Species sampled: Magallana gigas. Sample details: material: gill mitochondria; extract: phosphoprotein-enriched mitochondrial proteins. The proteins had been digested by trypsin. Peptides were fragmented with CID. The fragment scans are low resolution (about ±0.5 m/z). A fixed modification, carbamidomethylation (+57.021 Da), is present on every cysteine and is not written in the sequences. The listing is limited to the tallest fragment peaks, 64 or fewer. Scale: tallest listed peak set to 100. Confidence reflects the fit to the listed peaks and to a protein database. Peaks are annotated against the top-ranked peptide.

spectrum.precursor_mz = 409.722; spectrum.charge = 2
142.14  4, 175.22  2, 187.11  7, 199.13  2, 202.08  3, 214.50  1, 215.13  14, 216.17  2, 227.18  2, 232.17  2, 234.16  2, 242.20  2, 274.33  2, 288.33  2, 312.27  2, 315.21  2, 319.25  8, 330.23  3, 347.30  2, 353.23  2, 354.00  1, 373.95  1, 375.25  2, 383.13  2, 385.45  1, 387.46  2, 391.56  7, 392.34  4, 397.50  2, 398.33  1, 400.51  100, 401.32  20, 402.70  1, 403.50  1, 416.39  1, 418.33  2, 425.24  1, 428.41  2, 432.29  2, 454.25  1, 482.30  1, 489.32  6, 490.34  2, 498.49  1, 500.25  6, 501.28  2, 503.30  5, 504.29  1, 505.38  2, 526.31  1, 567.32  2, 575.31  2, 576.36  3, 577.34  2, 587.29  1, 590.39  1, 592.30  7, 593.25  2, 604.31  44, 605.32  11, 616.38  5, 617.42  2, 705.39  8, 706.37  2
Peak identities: 319.25 y3 +SGR; 432.29 y4 +L; 489.32 y5 +G; 604.31 y6 +D; 705.39 y7 +T; 215.13 b2 +IT; 330.23 b3 +D; 500.25 b5 +GL; 187.11 a2; 616.38 a7; 400.51 precursor-H2O++; 490.34 y5 isotope; 501.28 b5 isotope; 605.32 y6 isotope; 706.37 y7 isotope
Suggested sequence: ITDGLSGR
Chance of being right: 99%
Mods: none; Theoretical neutral mass: 817.4294 Da; Explained intensity: 64%; Bond coverage: 5 of 7; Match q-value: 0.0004; Residues the ladder does not order: S6-R8